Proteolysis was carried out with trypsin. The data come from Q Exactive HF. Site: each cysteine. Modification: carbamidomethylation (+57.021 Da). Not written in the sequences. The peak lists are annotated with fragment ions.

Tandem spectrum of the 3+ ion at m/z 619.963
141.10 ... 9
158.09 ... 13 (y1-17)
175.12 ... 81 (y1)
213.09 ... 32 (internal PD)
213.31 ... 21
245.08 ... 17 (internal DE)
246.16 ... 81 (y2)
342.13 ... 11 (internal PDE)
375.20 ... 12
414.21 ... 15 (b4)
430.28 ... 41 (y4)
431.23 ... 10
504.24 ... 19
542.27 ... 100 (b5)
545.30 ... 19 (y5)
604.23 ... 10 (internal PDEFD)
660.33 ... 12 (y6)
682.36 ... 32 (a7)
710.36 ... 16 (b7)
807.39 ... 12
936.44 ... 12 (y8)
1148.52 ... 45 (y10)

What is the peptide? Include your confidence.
{"ARGEQPAPDEFDDALAR": "confident, 99%"}